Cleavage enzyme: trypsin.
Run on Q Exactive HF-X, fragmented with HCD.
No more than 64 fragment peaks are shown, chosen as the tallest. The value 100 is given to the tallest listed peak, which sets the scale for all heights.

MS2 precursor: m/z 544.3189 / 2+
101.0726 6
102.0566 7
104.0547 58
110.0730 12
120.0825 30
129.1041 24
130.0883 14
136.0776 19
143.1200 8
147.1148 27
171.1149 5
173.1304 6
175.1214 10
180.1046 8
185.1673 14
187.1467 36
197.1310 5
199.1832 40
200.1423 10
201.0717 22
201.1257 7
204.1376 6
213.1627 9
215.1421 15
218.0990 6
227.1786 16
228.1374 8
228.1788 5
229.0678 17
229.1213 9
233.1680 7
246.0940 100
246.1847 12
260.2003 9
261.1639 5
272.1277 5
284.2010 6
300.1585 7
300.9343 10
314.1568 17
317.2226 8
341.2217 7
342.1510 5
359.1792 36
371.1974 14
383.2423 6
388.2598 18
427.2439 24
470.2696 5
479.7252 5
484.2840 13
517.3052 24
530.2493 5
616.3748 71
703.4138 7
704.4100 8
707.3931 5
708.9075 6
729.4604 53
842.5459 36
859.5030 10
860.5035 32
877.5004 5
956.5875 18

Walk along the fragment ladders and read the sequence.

The precursor ion (m/z 544.3189, charge 2+) has a neutral mass of 1086.623 Da.

Start at 19.018 (water plus a proton) and follow the y series from the C-terminus:
y1 147.1148: +128.0970 = K
y2 246.1847: +99.0699 = V
y3 317.2226: +71.0379 = A
y4 388.2598: +71.0372 = A
y5 517.3052: +129.0454 = E
y6 616.3748: +99.0696 = V
y7 729.4604: +113.0856 = L/I
y8 842.5459: +113.0855 = L/I
y9 956.5875: +114.0416 = N
Step from the final y ion to the whole peptide (MH+): 131.04 = M

From the N-terminus, the b series, with one proton (1.007) as its origin:
b2 246.0940: +245.0867 = possibly M + N (order not shown)
b3 359.1792: +113.0852 = L/I

So the match is MNLLVEAAVK, and its mass works out to 1086.611 Da. Telling L from I takes more than these masses.

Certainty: 99%
Assigned peaks:
m/z 102.0566: imm E
m/z 104.0547: imm M
m/z 129.1041: y1-H2O
m/z 130.0883: y1-NH3
m/z 143.1200: int. AV-CO
m/z 147.1148: y1
m/z 171.1149: int. AV
m/z 185.1673: int. LV-CO
m/z 199.1832: int. LL-CO
m/z 200.1423: int. NL-CO
m/z 201.1257: int. VE-CO
m/z 213.1627: int. LV
m/z 218.0990: a2
m/z 227.1786: int. LL
m/z 228.1374: int. NL
m/z 229.0678: b2-NH3
m/z 229.1213: int. VE
m/z 246.0940: b2
m/z 246.1847: y2
m/z 272.1277: int. EAA
m/z 300.1585: int. VEA
m/z 317.2226: y3
m/z 341.2217: int. NLL
m/z 342.1510: b3-NH3
m/z 359.1792: b3
m/z 371.1974: int. VEAA
m/z 388.2598: y4
m/z 517.3052: y5
m/z 616.3748: y6
m/z 729.4604: y7
m/z 842.5459: y8
m/z 956.5875: y9